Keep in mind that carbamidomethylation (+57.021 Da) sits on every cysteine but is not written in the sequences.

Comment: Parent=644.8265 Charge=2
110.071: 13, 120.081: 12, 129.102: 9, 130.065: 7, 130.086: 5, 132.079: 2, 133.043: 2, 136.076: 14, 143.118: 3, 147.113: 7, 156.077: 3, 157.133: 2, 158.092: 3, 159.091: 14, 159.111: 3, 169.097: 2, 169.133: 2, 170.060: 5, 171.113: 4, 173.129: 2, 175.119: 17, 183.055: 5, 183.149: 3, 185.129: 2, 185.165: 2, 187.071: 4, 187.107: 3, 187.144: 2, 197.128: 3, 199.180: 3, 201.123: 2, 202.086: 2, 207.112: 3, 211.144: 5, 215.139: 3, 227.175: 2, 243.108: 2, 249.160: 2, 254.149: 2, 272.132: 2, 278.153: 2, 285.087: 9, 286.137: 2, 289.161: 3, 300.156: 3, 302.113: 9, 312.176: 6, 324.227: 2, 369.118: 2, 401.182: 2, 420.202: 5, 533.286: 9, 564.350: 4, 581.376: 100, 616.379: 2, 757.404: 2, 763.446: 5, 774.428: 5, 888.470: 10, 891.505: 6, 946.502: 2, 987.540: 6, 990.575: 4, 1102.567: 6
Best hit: WDVNQIIMNR [99%]
Modifications: none
Elemental formula: C56H89N17O16S
Monoisotopic mass: 1287.6394 Da
Mass error: -0.7 ppm
Explained intensity: 24%
Bond coverage: 8 of 9
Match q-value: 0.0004
Measured neutral mass: 1287.638 Da
Order not fixed by the main ion series: Q5-I6
Assignments: y1-NH3 (158.092) | imm. W (159.091) | y1 (175.119) | y2-NH3 (272.132) | y2 (289.161) | b2 (302.113) | b3 (401.182) | y3 (420.202) | y4 (533.286) | y6-NH3 (757.404) | y6 (774.428) | y7 (888.470) | y8 (987.540) | y9 (1102.567)

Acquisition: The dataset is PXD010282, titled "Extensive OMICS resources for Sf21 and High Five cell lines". Species listed for the study: Spodoptera frugiperda and Trichoplusia ni. The sample: strain: Sf21; material: cells; extract: tryptic peptides, high pH reversed-phase prefractionated; method: MaxQuant Andromeda peak list, HCD FTMS. Protease for the digest: trypsin. Fragment m/z values are singly charged equivalents where a charge could be assigned, and as recorded otherwise.